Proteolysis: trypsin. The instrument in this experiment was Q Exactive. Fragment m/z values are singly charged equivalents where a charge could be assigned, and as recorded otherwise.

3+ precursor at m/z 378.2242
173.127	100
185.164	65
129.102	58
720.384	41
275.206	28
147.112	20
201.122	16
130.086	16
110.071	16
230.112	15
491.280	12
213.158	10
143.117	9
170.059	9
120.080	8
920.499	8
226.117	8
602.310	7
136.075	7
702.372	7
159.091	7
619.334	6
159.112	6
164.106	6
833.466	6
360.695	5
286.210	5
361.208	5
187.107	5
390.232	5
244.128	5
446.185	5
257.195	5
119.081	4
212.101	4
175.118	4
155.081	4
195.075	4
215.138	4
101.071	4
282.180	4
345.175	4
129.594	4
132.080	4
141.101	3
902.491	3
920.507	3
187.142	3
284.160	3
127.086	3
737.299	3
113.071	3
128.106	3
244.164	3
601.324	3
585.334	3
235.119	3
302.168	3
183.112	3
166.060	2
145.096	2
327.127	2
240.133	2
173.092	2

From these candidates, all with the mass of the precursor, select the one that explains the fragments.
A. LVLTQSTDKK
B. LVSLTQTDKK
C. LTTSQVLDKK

It's B: LVSLTQTDKK.

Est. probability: 99%
Assignments: 101.071 (Imm-Q), 129.102 (y1-H2O), 129.594 (y2-NH3(2+)), 130.086 (y1-NH3), 147.112 (y1), 185.164 (a2), 187.107 (y3-NH3(2+)), 213.158 (b2), 257.195 (y2-H2O), 275.206 (y2), 282.180 (b3-H2O), 284.160 (SLT-H2O internal), 302.168 (SLT internal), 345.175 (TDK internal), 360.695 (y6(2+)), 390.232 (y3), 446.185 (TQTD internal), 491.280 (y4), 601.324 (y5-H2O), 602.310 (y5-NH3), 619.334 (y5), 702.372 (y6-H2O), 720.384 (y6), 833.466 (y7), 902.491 (y8-H2O), 920.507 (y8)